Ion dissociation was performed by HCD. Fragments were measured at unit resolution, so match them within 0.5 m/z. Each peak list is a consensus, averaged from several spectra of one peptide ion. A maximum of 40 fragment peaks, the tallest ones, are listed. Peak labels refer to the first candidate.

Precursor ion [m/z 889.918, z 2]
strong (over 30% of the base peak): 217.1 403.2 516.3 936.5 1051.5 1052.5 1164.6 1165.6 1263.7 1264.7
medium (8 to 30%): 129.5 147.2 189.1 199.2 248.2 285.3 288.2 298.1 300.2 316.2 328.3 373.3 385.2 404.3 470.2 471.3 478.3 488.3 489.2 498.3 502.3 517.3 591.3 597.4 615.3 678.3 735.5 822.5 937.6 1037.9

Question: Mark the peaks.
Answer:
m/z 147.2: y1 +K
m/z 248.2: y2 +T
m/z 478.3: y4 +DD
m/z 591.3: y5 +L
m/z 678.3: y6 +S
m/z 735.5: y7 +G
m/z 822.5: y8 +S
m/z 936.5: y9 +N
m/z 1051.5: y10 +D
m/z 1164.6: y11 +I
m/z 1263.7: y12 +V
m/z 217.1: b2 +SE
m/z 288.2: b3 +A
m/z 403.2: b4 +D
m/z 516.3: b5 +I
m/z 615.3: b6 +V
m/z 199.2: b2-H2O
m/z 385.2: b4-H2O
m/z 498.3: b5-H2O
m/z 597.4: b6-H2O
m/z 189.1: a2
m/z 488.3: a5
m/z 404.3: b4 isotope
m/z 517.3: b5 isotope
m/z 937.6: y9 isotope
m/z 1052.5: y10 isotope
m/z 1165.6: y11 isotope
m/z 1264.7: y12 isotope

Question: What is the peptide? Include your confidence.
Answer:
1) SEADIVIDNSGSLDDTK: confident, 99%

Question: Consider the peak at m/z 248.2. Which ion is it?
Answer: Ion y2 is the peak at m/z 248.2: the last 2 residues (TK), charge 1+.

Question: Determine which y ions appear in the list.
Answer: y1, y2, y4, y5, y6, y7, y8, y9, y10, y11 and y12.

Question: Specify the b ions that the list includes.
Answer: b2, b3, b4, b5 and b6.